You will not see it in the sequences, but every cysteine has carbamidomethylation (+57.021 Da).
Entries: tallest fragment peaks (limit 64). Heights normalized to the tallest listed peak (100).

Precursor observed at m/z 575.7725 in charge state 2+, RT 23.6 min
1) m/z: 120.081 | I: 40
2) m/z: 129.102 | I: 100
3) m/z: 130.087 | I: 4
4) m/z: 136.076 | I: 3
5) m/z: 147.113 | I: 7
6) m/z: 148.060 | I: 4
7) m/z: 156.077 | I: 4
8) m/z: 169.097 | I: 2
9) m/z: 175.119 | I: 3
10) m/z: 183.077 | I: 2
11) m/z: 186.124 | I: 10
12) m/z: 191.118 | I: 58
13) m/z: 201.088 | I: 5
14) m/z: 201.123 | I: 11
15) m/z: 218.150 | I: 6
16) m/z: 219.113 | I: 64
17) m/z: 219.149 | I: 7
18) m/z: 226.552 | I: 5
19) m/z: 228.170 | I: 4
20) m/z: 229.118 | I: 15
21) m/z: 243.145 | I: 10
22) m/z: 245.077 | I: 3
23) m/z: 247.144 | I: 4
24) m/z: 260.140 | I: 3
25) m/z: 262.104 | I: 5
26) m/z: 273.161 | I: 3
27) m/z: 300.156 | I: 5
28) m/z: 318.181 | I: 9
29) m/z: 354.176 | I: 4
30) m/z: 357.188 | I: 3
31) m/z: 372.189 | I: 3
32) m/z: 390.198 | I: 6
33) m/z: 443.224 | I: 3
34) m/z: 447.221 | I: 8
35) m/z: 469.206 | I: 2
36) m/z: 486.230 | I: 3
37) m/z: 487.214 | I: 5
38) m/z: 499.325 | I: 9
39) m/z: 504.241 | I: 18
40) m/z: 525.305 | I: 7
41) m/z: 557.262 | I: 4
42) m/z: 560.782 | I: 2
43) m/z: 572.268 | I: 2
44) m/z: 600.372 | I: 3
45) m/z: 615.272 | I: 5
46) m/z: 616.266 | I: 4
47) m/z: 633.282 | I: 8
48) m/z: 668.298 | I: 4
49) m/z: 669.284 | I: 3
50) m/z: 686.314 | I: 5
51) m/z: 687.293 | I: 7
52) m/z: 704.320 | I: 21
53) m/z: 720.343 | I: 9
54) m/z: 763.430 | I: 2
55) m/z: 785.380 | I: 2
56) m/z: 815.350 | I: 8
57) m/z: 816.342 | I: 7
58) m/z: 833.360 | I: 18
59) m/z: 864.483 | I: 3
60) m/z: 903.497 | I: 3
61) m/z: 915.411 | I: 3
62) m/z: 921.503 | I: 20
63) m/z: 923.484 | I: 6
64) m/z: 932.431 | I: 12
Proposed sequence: AFVEAEGGKNE
Confidence: very strong, 99%
Runners-up: none found
Formula: C49H75N13O19
Calculated monoisotopic mass: 1149.5302 Da
Explained intensity: 62%
Protein match: Glycine--tRNA ligase alpha subunit (glyQ, H9UCQ6)
Location: 274-284
Observed mass: 1149.530 Da
Order not fixed by the main ion series: A1-F2
Matched peaks:
1) m/z: 120.081 | I: 40 <F immonium>
2) m/z: 129.102 | I: 100 <n/a>
3) m/z: 130.087 | I: 4 <n/a>
4) m/z: 136.076 | I: 3 <n/a>
5) m/z: 147.113 | I: 7 <n/a>
6) m/z: 148.060 | I: 4 <y1>
7) m/z: 156.077 | I: 4 <n/a>
8) m/z: 169.097 | I: 2 <n/a>
9) m/z: 175.119 | I: 3 <n/a>
10) m/z: 183.077 | I: 2 <int. EA-H2O>
11) m/z: 186.124 | I: 10 <int. GK>
12) m/z: 191.118 | I: 58 <a2>
13) m/z: 201.088 | I: 5 <int. EA>
14) m/z: 201.123 | I: 11 <int. VE-CO>
15) m/z: 218.150 | I: 6 <n/a>
16) m/z: 219.113 | I: 64 <b2>
17) m/z: 219.149 | I: 7 <int. FV-CO>
18) m/z: 226.552 | I: 5 <n/a>
19) m/z: 228.170 | I: 4 <n/a>
20) m/z: 229.118 | I: 15 <int. VE>
21) m/z: 243.145 | I: 10 <int. KN>
22) m/z: 245.077 | I: 3 <y2-NH3>
23) m/z: 247.144 | I: 4 <int. FV>
24) m/z: 260.140 | I: 3 <n/a>
25) m/z: 262.104 | I: 5 <y2>
26) m/z: 273.161 | I: 3 <n/a>
27) m/z: 300.156 | I: 5 <int. VEA>
28) m/z: 318.181 | I: 9 <b3>
29) m/z: 354.176 | I: 4 <n/a>
30) m/z: 357.188 | I: 3 <int. GGKN>
31) m/z: 372.189 | I: 3 <y3-H2O>
32) m/z: 390.198 | I: 6 <y3>
33) m/z: 443.224 | I: 3 <n/a>
34) m/z: 447.221 | I: 8 <b4>
35) m/z: 469.206 | I: 2 <n/a>
36) m/z: 486.230 | I: 3 <y5-H2O>
37) m/z: 487.214 | I: 5 <y5-NH3>
38) m/z: 499.325 | I: 9 <n/a>
39) m/z: 504.241 | I: 18 <y5>
40) m/z: 525.305 | I: 7 <n/a>
41) m/z: 557.262 | I: 4 <n/a>
42) m/z: 560.782 | I: 2 <n/a>
43) m/z: 572.268 | I: 2 <n/a>
44) m/z: 600.372 | I: 3 <n/a>
45) m/z: 615.272 | I: 5 <y6-H2O>
46) m/z: 616.266 | I: 4 <n/a>
47) m/z: 633.282 | I: 8 <y6>
48) m/z: 668.298 | I: 4 <n/a>
49) m/z: 669.284 | I: 3 <n/a>
50) m/z: 686.314 | I: 5 <b7-H2O>
51) m/z: 687.293 | I: 7 <y7-NH3>
52) m/z: 704.320 | I: 21 <b7>
53) m/z: 720.343 | I: 9 <n/a>
54) m/z: 763.430 | I: 2 <n/a>
55) m/z: 785.380 | I: 2 <n/a>
56) m/z: 815.350 | I: 8 <y8-H2O>
57) m/z: 816.342 | I: 7 <y8-NH3>
58) m/z: 833.360 | I: 18 <y8>
59) m/z: 864.483 | I: 3 <n/a>
60) m/z: 903.497 | I: 3 <n/a>
61) m/z: 915.411 | I: 3 <y9-NH3>
62) m/z: 921.503 | I: 20 <n/a>
63) m/z: 923.484 | I: 6 <n/a>
64) m/z: 932.431 | I: 12 <y9>

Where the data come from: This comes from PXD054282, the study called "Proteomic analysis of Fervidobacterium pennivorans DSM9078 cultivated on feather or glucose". This sample is of Fervidobacterium pennivorans DSM 9078 origin. The sample: strain: DSM 9078; genome: CP003260. Proteins were cut into peptides with trypsin. Spectrometer: Orbitrap Exploris 480.